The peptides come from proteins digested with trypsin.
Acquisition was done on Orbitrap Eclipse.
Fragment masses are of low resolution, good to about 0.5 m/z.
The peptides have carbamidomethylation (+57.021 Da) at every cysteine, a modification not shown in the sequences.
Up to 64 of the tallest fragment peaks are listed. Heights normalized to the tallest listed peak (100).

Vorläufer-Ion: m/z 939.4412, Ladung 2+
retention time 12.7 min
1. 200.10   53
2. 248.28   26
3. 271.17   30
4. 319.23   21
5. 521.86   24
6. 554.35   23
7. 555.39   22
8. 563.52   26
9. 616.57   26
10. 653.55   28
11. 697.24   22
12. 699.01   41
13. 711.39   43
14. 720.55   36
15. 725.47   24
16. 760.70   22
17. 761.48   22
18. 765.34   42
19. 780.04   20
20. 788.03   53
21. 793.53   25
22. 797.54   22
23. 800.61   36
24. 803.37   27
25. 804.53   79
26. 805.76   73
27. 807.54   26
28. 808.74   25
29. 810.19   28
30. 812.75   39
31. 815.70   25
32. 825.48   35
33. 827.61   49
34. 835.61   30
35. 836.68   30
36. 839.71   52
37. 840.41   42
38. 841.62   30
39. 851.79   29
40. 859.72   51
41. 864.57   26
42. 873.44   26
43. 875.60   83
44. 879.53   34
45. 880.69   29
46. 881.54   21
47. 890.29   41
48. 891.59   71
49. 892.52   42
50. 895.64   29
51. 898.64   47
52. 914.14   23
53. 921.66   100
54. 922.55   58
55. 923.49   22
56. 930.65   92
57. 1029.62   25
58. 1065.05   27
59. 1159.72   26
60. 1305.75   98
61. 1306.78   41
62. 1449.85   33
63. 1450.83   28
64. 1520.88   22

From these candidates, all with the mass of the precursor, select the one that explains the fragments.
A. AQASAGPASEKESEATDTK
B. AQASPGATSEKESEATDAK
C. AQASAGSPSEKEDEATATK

Answer: C
A count of matched b and y ions gives 12 for A, 7 for B and 16 for C.

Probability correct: 99%
Ion assignments:
b2 200.10
y2 248.28
b3 271.17
y3 319.23
y12^2+ 653.55
y14^2+ 725.47
y16^2+ 804.53
y8 864.57
precursor-18^2+ 930.65
y12 1305.75
y12 isotope 1306.78
y14 1449.85
y14 isotope 1450.83
y15 1520.88